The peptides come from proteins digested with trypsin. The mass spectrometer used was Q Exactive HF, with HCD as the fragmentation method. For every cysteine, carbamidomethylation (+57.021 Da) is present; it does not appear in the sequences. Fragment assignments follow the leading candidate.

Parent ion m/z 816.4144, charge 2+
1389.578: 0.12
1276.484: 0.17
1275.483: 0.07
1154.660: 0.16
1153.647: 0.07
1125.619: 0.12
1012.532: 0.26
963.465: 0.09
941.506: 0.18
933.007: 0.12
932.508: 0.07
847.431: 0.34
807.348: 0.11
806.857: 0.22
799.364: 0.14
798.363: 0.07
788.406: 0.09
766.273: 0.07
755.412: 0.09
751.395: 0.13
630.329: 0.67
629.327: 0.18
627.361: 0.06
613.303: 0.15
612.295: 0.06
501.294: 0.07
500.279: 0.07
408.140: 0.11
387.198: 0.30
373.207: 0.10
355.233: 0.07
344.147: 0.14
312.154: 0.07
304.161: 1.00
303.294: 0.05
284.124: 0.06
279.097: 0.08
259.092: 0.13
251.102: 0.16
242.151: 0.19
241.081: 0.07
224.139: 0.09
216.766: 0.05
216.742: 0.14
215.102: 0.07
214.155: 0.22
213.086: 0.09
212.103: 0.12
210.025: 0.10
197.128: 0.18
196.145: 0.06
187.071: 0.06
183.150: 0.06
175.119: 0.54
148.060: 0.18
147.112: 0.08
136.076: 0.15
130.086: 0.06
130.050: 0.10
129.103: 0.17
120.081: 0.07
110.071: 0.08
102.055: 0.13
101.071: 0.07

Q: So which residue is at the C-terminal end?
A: Arginine, i.e. R.

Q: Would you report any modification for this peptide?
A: No, none.

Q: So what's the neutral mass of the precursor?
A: 1630.814 Da [(m/z − 1.00728) × 2].

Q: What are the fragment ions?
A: [(175.12, "y1 +R"), (627.36, "y5"), (755.41, "y6 +Q"), (941.51, "y7 +W"), (1012.53, "y8 +A"), (1125.62, "y9 +L"), (215.10, "b2 +VD"), (344.15, "b3 +E"), (101.07, "immonium Q"), (102.06, "immonium E"), (110.07, "immonium H"), (136.08, "immonium Y")]

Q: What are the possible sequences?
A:
1. VDEYLAWQHTTLR | 0.99

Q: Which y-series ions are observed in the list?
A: y1, y5, y6, y7, y8 and y9.

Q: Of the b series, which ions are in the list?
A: b2 and b3.

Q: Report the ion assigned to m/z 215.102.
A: m/z 215.102, ion b2, the first 2 residues (VD), charge 1+.